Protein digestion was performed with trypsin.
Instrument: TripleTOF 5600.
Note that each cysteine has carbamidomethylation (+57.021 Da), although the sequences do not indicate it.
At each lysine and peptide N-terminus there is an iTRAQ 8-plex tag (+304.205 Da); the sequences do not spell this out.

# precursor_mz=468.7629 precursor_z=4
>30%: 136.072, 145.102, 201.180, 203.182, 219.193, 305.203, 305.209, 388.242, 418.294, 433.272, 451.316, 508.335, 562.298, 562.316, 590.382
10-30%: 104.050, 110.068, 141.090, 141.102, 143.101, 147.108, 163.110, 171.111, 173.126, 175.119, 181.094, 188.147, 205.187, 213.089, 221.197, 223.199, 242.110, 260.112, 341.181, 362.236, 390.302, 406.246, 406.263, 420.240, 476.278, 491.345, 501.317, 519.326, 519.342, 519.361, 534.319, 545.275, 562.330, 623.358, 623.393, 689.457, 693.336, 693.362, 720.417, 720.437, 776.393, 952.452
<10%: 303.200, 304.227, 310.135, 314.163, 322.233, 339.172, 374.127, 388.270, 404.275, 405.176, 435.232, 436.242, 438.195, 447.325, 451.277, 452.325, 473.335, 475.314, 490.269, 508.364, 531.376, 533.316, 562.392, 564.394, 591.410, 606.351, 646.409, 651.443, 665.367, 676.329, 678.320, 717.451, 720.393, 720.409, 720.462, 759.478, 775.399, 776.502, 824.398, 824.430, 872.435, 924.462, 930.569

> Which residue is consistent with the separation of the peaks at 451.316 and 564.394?
It works out to 113.078, which fits leucine or isoleucine (L/I) (residue mass 113.084).

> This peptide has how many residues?
Peptide length = 11 residues.

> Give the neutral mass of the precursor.
The calculation (m/z − 1.00728) × 4 returns 1871.022 Da.

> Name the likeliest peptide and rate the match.
QEMMQPTASIK
Probability correct: 99%

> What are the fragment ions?
104.050 (imm M), 433.272 (b1), 451.316 (y1), 534.319 (a2), 562.316 (b2), 564.394 (y2), 651.443 (y3), 665.367 (a3), 676.329 (b3-NH3), 693.362 (b3), 720.393 (y10^2), 824.398 (b4), 924.462 (a5), 952.452 (b5)

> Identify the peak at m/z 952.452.
m/z: 952.452 | Ion: b5 | Description: the first 5 residues (QEMMQ), charge 1+

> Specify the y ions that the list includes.
y1, y2, y3 and y10.

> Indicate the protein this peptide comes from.
Cysteine synthase (Ahy_B04g072149, A0A444ZMJ6), residues 91 to 101 (other genes whose proteins hold it: 1).

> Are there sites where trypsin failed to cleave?
Zero missed sites.